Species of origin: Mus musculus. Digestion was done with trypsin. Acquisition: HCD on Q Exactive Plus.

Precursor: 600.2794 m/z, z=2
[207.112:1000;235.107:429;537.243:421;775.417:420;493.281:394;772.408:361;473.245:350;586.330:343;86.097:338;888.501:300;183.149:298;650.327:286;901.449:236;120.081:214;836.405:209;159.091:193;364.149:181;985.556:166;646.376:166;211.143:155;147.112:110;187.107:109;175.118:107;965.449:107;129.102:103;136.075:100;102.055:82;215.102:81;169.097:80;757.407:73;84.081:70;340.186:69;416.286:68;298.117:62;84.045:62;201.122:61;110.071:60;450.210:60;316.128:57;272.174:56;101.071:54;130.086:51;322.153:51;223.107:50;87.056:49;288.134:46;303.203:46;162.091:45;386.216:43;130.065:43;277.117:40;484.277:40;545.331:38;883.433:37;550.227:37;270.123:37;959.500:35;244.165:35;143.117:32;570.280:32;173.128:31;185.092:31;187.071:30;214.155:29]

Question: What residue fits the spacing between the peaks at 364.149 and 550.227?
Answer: A gap of 186.078 fits tryptophan (W), residue mass 186.079.

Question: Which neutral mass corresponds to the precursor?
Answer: From (m/z − 1.00728) × 2 we get 1198.544 Da.

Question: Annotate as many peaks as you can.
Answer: 175.118 y1 +R, 322.153 y2 +M[Oxidation], 450.210 y3 +Q, 537.243 y4 +S, 650.327 y5 +L, 836.405 y6 +W, 965.449 y7 +E, 235.107 b2 +SF, 364.149 b3 +E, 550.227 b4 +W, 386.216 y3-CH4SO, 473.245 y4-CH4SO, 586.330 y5-CH4SO, 772.408 y6-CH4SO, 901.449 y7-CH4SO, 207.112 a2, 173.128 int LS-CO, 201.122 int LS, 277.117 int FE, 288.134 int EW-CO, 298.117 int EW-H2O, 316.128 int EW, 84.045 imm(E-H2O), 86.097 imm(L/I), 101.071 imm(Q), 102.055 imm(E), 120.081 imm(F), 159.091 imm(W)

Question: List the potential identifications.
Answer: SFEWLSQM[Oxidation]R, 99%
Probably co-isolated: VDPLETELGVK (2+, m/z 600.33): 147.112 y1, 215.102 b2, 303.203 y3, 416.286 y4, 545.331 y5, 646.376 y6, 775.417 y7, 888.501 y8, 985.556 y9